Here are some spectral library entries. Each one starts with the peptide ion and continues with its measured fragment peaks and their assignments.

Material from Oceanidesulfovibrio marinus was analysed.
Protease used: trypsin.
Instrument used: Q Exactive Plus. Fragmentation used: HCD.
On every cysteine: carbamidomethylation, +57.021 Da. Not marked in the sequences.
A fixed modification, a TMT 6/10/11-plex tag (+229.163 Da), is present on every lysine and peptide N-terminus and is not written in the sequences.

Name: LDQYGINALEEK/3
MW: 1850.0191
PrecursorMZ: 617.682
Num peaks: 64
102.06 4 E immonium
110.07 4
120.08 21
136.08 40 Y immonium
143.12 10 int GI-CO
157.13 8 int AL-CO
158.09 11 int NA-CO
171.11 6 int GI
175.12 7
182.08 6
185.13 6 int AL
186.09 15 int NA
205.10 5
215.14 8 int LE-CO
220.24 4
228.13 10 int IN
230.17 33 tag ion
239.10 6
241.08 5
243.13 9 int LE
248.18 5
283.68 5
285.16 8 int GIN
299.17 9 int INA
315.26 4 a1
322.19 16
343.25 8 b1
375.20 7
375.73 25
376.28 64 y1
386.17 5
403.72 23
411.26 5
414.29 8
424.25 3
425.26 6
458.28 12 b2
460.26 8
487.31 8 y2-H2O
505.32 72 y2
517.28 3
543.79 5
552.80 68
586.34 33 b3
594.36 5
594.91 4
595.88 8
607.33 3
609.37 4
634.36 100 y3
693.43 4
721.41 4 a4
747.44 35 y4
749.40 21 b4
750.45 11
806.42 78 b5
818.48 11 y5
849.52 10
891.52 7 a6
903.46 10
919.51 23 b6
932.52 10 y6
1033.55 12 b7
1104.59 16 b8
Estimated probability: 99%

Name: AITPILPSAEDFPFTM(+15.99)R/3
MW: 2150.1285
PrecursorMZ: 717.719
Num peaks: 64
110.07 7
120.08 15 F immonium
136.08 9
157.10 15
159.09 18
167.08 14
175.12 11 y1
183.15 8
185.09 21
187.07 10
226.12 9
230.17 24 tag ion
238.12 20 int PSA-H2O
248.18 9
256.13 13 int PSA
297.69 17
301.11 8
301.21 10 b1
306.70 6
345.20 10
366.16 7
376.28 79
385.17 14 int PSAE
414.20 7
414.29 18 b2
445.71 7
473.33 81
489.36 71
492.27 26
494.78 8
497.33 18 b3-H2O
500.20 23 int PSAED
515.34 59 b3
602.44 15
603.33 28 y5-CH4SO
604.37 17
621.31 7
657.29 13 y11 2+
667.32 34 y5
671.39 14
689.45 6
696.41 8
697.48 17 a5
725.48 100 b5
750.39 23 y6-CH4SO
775.40 13
809.89 8
810.57 9 a6
814.39 16 y6
838.56 71 b6
865.42 10 y7-CH4SO
890.43 17
902.55 18
929.42 10 y7
994.47 11 y8-CH4SO
1054.06 8
1065.50 9 y9-CH4SO
1092.48 41
1129.50 7 y9
1152.53 9 y10-CH4SO
1205.57 10
1216.53 7 y10
1249.58 22 y11-CH4SO
1313.59 10 y11
Estimated probability: 99%

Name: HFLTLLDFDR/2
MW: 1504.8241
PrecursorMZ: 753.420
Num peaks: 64
110.07 7 H immonium
120.08 15 F immonium
141.10 5
158.09 4 y1-NH3
166.09 5
169.10 10
173.15 4
175.12 59 y1
175.16 5
188.16 3
199.11 7
227.10 14
230.17 48 tag ion
263.14 100
273.12 5 y2-NH3
316.16 6
334.14 9
339.23 9 a1
359.21 6
364.72 3
367.23 28 b1
376.28 8
387.20 3
400.70 4
414.70 15
420.19 3 y3-NH3
437.21 43 y3
463.31 6
471.24 17
489.23 5
506.76 37
514.30 13 b2
549.30 4
552.24 4 y4
563.30 17
598.82 18
627.38 8 b3
634.33 9
677.86 3
689.42 7
691.36 21
728.43 8 b4
739.88 4
744.41 6 prec-H2O 2+
747.46 3
766.89 3
767.39 3
775.90 4
778.41 3 y6
828.39 5
841.51 6 b5
879.46 8 y7
893.53 3
926.47 3
954.59 4 b6
992.54 10 y8
1012.51 5
1047.57 5
1069.62 15 b7
1139.61 20 y9
1276.67 7
1331.71 6 b9
1347.70 8
1348.71 13
Estimated probability: 99%

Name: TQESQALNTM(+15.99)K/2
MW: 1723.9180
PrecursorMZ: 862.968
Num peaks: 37
176.16 1
220.35 2
230.17 10 tag ion
301.24 1
303.22 1 a1
331.22 4 b1
376.28 5 y1
433.30 2
459.28 2 b2
459.31 2 y2-CH4SO
517.32 1
560.37 1
588.32 5 b3
624.36 1 y3
674.40 2 y4-CH4SO
675.35 1 b4
738.40 1 y4
787.49 1 y5-CH4SO
803.41 2 b5
808.96 2
821.96 3
822.46 7
830.97 100 prec-CH4SO 2+
853.96 3 prec-H2O 2+
854.46 4 prec-NH3 2+
858.53 1 y6-CH4SO
874.45 3 b6
987.53 2 b7
1073.62 2 y8-CH4SO
1101.57 2 b8
1137.62 1 y8
1202.64 1
1502.80 2
1503.80 2
1566.80 1
1567.80 1
1568.80 2
Estimated probability: 99%

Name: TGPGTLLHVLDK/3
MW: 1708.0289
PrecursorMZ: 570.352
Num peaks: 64
102.06 3
110.07 100 H immonium
120.08 7
136.08 10
169.13 2
175.12 3
187.07 2
200.14 2
209.14 11 int HV-CO
220.41 2
223.16 3 int LH-CO
230.17 20 tag ion
237.13 13 int HV
248.18 4
251.15 5 int LH
313.18 3
322.18 3
331.22 3 b1
332.21 2
343.25 2
350.22 3 int LHV
369.72 6
376.27 51 y1
378.73 4
388.24 2 b2
420.76 19 y5 2+
435.27 2
458.28 4
477.30 2 y6 2+
487.77 3
489.36 4
489.80 8
491.30 25 y2
494.79 2 b8-H2O 2+
503.80 40 b8 2+
539.34 2
544.31 2
549.66 2
553.33 12 b9 2+
555.26 2
564.35 2 prec-H2O 3+
586.37 2 y3-H2O
603.40 3
604.29 3
604.39 69 y3
609.87 3 b10 2+
615.37 2 a5
617.82 2
625.35 5 b5-H2O
643.36 17 b5
648.36 2
650.35 3
667.39 2 b11 2+
682.34 3
703.45 38 y4
717.38 3
719.39 4
728.45 4 a6
746.87 4
756.44 33 b6
776.46 2
840.51 11 y5
868.53 2
869.53 49 b7
Estimated probability: 99%